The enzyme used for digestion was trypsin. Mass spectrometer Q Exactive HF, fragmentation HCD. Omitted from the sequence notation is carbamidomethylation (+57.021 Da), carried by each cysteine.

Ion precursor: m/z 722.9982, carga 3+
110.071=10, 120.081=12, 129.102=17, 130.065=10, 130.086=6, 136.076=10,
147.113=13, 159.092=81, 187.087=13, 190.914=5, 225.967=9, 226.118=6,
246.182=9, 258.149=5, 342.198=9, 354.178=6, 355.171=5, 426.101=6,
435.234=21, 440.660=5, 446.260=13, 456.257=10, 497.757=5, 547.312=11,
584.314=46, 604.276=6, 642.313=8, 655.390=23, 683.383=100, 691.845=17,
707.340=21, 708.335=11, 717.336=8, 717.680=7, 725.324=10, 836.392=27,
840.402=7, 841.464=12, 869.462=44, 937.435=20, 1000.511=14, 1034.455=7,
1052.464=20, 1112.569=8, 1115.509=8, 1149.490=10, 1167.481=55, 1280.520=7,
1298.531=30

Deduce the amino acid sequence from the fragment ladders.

The precursor ion at m/z 722.9982 carries charge 3+, so its neutral mass is 2165.973 Da.

Stepping through the y ions from the C-terminus, beginning from water plus a proton (19.018):
y1 147.113: +128.095 = K
y ion 446.260: +299.147 = perhaps L/I + W (order unknown)
y ion 547.312: +101.052 = T
y ion 707.340: +160.028 = C(+57.02)
y ion 836.392: +129.052 = E
y ion 937.435: +101.043 = T
y ion 1052.464: +115.029 = D
y ion 1167.481: +115.017 = D
y ion 1298.531: +131.050 = M
Whole peptide (MH+) minus the last y ion: 868.45 = residues not identified by this step

b ladder as read from the N-terminus, with a proton (1.007) as the base:
b ion 456.257: +455.250 = residues not identified by this step
b ion 584.314: +128.057 = Q
b ion 683.383: +99.069 = V
b ion 869.462: +186.079 = W
b ion 1000.511: +131.049 = M

Putting the steps together: (455.250 Da)QVWMDDTECT(299.147 Da)K. This is not a full sequence.

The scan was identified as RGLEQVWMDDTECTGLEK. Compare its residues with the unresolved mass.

Gap 455.250 -> RGLE (455.249)
Gap 299.147 -> GLE (299.148)
Whole peptide: calculated 2165.972 Da, measured 2165.973.

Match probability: 99%
Fragment annotation: b6 683.383, imm(W) 159.092, y10 1167.481, b5 584.314, b7 869.462, y11 1298.531, y7 836.392, a6 655.390, y6 707.340, b7++ 435.234, y9 1052.464, y8 937.435, y1-H2O 129.102, b8 1000.511, y1 147.113, y4 446.260, a7 841.464, y5 547.312, y10-H2O 1149.490, b4 456.257, b6++ 342.198, prec-NH3+++ 717.336, b9 1115.509, y11-H2O 1280.520, y9-H2O 1034.455, y1-NH3 130.086, y6++ 354.178, y2-H2O 258.149